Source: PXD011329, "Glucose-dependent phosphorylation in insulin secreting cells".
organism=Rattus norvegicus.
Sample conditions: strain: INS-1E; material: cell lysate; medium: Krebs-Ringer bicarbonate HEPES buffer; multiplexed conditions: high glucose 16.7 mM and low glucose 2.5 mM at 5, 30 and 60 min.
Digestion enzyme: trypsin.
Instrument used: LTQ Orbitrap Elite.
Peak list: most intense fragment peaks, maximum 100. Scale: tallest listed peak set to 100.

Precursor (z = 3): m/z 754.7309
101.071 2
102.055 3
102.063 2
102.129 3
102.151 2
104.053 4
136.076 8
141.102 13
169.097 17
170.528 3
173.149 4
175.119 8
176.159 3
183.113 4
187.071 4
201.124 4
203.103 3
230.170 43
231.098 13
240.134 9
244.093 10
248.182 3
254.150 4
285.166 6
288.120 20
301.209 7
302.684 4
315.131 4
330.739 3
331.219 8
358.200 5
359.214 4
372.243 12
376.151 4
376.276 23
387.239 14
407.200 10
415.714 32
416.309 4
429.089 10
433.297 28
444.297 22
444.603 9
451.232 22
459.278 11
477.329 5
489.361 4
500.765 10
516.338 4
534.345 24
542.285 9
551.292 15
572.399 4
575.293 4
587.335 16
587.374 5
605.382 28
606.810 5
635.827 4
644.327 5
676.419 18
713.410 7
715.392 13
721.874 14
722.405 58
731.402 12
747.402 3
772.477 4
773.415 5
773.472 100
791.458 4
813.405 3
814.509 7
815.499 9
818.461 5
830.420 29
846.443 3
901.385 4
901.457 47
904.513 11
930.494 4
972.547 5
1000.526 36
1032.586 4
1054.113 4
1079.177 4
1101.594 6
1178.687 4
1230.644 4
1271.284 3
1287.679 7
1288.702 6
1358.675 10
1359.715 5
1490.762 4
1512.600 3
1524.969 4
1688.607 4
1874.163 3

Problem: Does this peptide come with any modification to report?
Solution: Yes. Modification list: a TMT 6/10/11-plex tag on the N-terminus and a TMT 6/10/11-plex tag on K19.

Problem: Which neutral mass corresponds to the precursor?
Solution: By the relation M = (m/z − 1.00728) × 3, M is 2261.171 Da.

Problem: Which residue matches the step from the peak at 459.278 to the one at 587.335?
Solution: The gap amounts to 128.057; the matching residue is glutamine (Q) at residue mass 128.059.

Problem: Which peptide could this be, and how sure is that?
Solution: (+229.16)-AASQQDAVTEGAMPAATGK(+229.16)
Match probability: 99%

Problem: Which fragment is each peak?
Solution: 101.07 [imm Q] | 102.06 [imm E] | 104.05 [imm M] | 141.10 [int(PA-CO)] | 169.10 [int(PA)] | 183.11 [int(VT-H2O)] | 187.07 [int(DA)] | 201.12 [int(VT)] | 203.10 [int(TE-CO)] | 230.17 [intact tag] | 231.10 [int(TE)] | 240.13 [int(PAA)] | 244.09 [int(QD)] | 288.12 [int(TEG)] | 301.21 [b1] | 315.13 [int(QDA)] | 372.24 [b2] | 376.28 [y1] | 387.24 [y6²⁺] | 433.30 [y2] | 459.28 [b3] | 516.34 [y3-H2O] | 534.35 [y3] | 587.34 [b4] | 587.37 [y4-H2O] | 605.38 [y4] | 676.42 [y5] | 715.39 [b5] | 773.47 [y6] | 830.42 [b6] | 901.46 [b7] | 904.51 [y7] | 1000.53 [b8] | 1358.68 [b12]

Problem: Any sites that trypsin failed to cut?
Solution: Missed sites: 0.

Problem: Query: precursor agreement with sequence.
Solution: m/z (calc) = 754.7315; error = -0.8 ppm.

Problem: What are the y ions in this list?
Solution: y1, y2, y3, y4, y5, y6 and y7.